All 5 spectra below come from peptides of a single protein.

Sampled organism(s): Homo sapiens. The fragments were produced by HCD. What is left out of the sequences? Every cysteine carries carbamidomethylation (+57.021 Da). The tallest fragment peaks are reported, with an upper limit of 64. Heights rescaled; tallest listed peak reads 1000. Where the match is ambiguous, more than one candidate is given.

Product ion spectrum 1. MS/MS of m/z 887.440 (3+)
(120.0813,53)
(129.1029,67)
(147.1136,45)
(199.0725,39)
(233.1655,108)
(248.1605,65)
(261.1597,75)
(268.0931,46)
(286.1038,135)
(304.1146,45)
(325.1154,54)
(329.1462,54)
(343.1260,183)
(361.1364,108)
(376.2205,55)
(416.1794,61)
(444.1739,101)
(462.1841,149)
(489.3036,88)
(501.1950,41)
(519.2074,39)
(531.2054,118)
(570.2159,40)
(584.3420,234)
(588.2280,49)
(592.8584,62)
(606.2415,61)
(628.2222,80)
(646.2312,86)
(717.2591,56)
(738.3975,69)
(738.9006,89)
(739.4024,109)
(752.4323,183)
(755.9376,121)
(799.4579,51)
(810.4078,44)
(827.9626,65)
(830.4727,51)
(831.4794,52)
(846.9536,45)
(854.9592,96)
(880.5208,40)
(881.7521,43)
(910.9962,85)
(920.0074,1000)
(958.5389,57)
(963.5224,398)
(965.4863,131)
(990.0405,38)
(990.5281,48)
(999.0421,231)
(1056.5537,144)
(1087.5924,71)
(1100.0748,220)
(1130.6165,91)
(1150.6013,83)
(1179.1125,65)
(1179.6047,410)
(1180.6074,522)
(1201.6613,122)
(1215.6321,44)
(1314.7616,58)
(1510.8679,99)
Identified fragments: 147.11 y1 | 584.34 y5 | 752.43 y7 | 880.52 y8 | 1130.62 y10 | 1201.66 y11 | 1510.87 y14 | 755.94 y14^2+ | 799.46 y15^2+ | 827.96 y16^2+ | 920.01 y18^2+ | 963.52 y19^2+ | 999.04 y20^2+ | 1056.55 y21^2+ | 1100.07 y22^2+ | 1150.60 y23^2+ | 1179.11 y24^2+ | 304.11 b3 | 361.14 b4 | 462.18 b5 | 129.10 y1-H2O | 911.00 y18-H2O^2+ | 990.04 y20-H2O^2+ | 990.53 y20-NH3^2+ | 199.07 b2-H2O | 286.10 b3-H2O | 343.13 b4-H2O | 444.17 b5-H2O | 531.21 b6-H2O | 646.23 b7-H2O | 329.15 internal SPSG
Peptide call: [+42.0106]-SSSGTSDASPSGSPVLASYKPAPPKDK - firm

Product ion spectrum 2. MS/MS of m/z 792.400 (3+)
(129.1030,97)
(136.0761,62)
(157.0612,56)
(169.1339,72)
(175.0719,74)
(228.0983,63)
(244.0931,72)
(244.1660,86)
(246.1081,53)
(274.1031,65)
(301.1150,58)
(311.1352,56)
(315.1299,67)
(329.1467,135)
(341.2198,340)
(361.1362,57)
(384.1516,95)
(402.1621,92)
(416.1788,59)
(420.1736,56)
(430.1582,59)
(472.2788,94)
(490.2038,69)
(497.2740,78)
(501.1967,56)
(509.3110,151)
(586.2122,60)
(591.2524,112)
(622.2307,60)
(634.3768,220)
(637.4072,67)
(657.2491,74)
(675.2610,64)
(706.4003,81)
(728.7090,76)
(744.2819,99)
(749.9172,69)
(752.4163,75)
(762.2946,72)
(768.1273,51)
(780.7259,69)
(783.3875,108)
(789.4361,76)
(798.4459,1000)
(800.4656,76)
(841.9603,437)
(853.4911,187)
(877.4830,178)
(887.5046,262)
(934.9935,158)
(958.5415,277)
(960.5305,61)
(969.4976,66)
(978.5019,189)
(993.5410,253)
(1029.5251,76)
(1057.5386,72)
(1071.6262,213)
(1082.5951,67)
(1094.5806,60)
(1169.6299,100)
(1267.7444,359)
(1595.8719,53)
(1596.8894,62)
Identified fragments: 244.17 y2 | 341.22 y3 | 509.31 y5 | 637.41 y6 | 800.47 y7 | 887.50 y8 | 958.54 y9 | 1071.63 y10 | 1267.74 y12 | 634.38 y12^2+ | 706.40 y14^2+ | 749.92 y15^2+ | 1595.87 y16 | 798.45 y16^2+ | 841.96 y17^2+ | 877.48 y18^2+ | 934.99 y19^2+ | 978.50 y20^2+ | 1057.54 y22^2+ | 175.07 b2 | 420.17 b5 | 622.23 b7 | 129.10 y1-H2O | 789.44 y16-H2O^2+ | 969.50 y20-H2O^2+ | 157.06 b2-H2O | 244.09 b3-H2O | 301.12 b4-H2O | 402.16 b5-H2O | 675.26 b8-H2O | 762.29 b9-H2O | 228.10 internal SGT-H2O | 246.11 internal SGT | 274.10 internal SDA | 329.15 internal SPSG | 361.14 internal GTSD | 136.08 imm Y
Peptide call: SSSGTSDASPSGSPVLASYKPAPPK - firm

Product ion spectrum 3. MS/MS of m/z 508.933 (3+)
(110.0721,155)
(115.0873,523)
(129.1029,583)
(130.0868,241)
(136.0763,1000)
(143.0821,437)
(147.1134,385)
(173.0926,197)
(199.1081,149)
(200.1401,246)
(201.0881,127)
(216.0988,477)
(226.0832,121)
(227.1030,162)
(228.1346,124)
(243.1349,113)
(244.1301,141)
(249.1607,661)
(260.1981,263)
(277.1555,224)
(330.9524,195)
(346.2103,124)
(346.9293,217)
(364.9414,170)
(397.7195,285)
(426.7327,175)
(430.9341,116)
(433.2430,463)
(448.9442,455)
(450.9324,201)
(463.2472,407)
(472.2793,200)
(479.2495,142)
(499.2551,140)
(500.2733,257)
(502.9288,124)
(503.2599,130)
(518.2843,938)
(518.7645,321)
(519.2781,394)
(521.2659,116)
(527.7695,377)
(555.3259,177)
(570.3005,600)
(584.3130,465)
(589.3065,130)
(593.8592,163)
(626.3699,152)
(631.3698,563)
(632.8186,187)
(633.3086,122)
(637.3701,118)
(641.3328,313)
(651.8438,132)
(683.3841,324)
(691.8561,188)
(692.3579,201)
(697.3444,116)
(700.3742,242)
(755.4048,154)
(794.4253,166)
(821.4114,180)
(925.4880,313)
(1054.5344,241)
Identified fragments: 147.11 y1 | 346.21 y3 | 433.24 y4 | 570.30 y5 | 683.38 y6 | 925.49 y8 | 463.25 y8^2+ | 1054.53 y9 | 527.77 y9^2+ | 584.31 y10^2+ | 641.33 y11^2+ | 691.86 y12^2+ | 143.08 b2 | 244.13 b3 | 129.10 y1-H2O | 130.09 y1-NH3 | 794.43 y7-NH3 | 518.76 y9-H2O^2+ | 632.82 y11-NH3^2+ | 115.09 a2 | 502.93 parent-H2O^3+ | 503.26 parent-NH3^3+ | 110.07 imm H | 692.36 y12^2+ 13C
Peptide call: AATNLENQLHSAQK - firm

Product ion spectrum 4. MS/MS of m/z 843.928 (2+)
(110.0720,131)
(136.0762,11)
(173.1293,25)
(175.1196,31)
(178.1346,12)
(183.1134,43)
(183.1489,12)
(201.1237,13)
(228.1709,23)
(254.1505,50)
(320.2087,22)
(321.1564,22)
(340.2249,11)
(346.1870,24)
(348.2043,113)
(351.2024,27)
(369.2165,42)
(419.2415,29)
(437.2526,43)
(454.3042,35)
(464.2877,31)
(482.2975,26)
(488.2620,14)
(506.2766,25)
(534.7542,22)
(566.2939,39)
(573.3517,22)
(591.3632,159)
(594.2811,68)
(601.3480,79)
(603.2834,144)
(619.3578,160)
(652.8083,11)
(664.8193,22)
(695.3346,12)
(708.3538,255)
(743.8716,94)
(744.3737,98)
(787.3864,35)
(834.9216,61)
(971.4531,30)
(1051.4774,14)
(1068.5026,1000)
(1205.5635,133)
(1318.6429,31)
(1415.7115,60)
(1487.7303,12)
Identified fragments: 175.12 y1 | 437.25 y3 | 566.29 y4 | 695.33 y5 | 971.45 y7 | 1068.50 y8 | 534.75 y8^2+ | 1205.56 y9 | 603.28 y9^2+ | 1318.64 y10 | 1415.71 y11 | 708.35 y11^2+ | 743.87 y12^2+ | 787.39 y13^2+ | 201.12 b2 | 369.22 b4 | 482.30 b5 | 619.36 b6 | 321.16 y2-NH3 | 419.24 y3-H2O | 1051.48 y8-NH3 | 594.28 y9-H2O^2+ | 183.11 b2-H2O | 254.15 b3-H2O | 351.20 b4-H2O | 464.29 b5-H2O | 601.35 b6-H2O | 173.13 a2 | 454.30 a5 | 591.36 a6 | 834.92 parent-H2O^2+ | 348.20 internal PLH | 110.07 imm H | 136.08 imm Y | 744.37 y12^2+ 13C
Peptide call: LSAPLHPEFEEVYR - firm

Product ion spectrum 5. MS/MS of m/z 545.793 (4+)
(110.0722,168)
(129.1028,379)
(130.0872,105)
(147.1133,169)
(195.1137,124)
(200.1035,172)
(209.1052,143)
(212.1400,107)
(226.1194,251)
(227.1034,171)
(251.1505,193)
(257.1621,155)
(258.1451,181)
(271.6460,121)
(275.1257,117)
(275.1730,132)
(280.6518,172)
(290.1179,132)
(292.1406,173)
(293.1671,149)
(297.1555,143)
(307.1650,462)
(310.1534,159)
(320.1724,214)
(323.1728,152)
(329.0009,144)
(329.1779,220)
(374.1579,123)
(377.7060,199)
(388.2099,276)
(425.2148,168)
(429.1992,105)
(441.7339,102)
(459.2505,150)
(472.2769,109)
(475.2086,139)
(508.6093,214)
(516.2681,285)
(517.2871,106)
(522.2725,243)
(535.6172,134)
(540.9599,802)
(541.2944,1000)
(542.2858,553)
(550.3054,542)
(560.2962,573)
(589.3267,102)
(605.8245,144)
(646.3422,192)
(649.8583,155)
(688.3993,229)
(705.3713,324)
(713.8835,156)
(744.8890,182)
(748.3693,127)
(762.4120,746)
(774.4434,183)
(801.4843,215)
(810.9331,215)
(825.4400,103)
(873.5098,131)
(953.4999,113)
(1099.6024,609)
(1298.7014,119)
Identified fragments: 646.34 y6 | 774.44 y7 | 873.51 y8 | 1099.60 y10 | 550.31 y10^2+ | 1298.70 y12 | 649.86 y12^2+ | 713.88 y13^2+ | 762.41 y14^2+ | 810.93 y15^2+ | 251.15 b2 | 388.21 b3 | 459.25 b4 | 560.30 b5 | 280.65 b5^2+ | 329.18 b6^2+ | 377.71 b7^2+ | 441.73 b8^2+ | 953.50 b9 | 605.82 y11-NH3^2+ | 705.37 y13-NH3^2+ | 542.29 b5-H2O | 271.65 b5-H2O^2+ | 320.17 b6-H2O^2+ | 541.29 parent-H2O^4+ | 195.11 internal PP | 200.10 internal QA | 209.11 internal HA | 226.12 internal PQ | 227.10 internal PE | 275.13 internal HH | 292.14 internal HAT-H2O | 297.16 internal PQA | 310.15 internal HAT | 323.17 internal PPQ | 425.21 internal PQAQ | 522.27 internal PPQAQ | 110.07 imm H
Peptide call: IHHATPPQAQPEVKTLAVDQ - firm

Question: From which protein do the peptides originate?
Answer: Coiled-coil domain-containing protein 92 (CCDC92, Q53HC0).

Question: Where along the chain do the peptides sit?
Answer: AATNLENQLHSAQK (19-32), SSSGTSDASPSGSPVLASYKPAPPK (171-195), SSSGTSDASPSGSPVLASYKPAPPKDK (171-197), LSAPLHPEFEEVYR (210-223), IHHATPPQAQPEVKTLAVDQ (295-314).

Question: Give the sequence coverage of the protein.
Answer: In residues: 75 of 331, or 23%.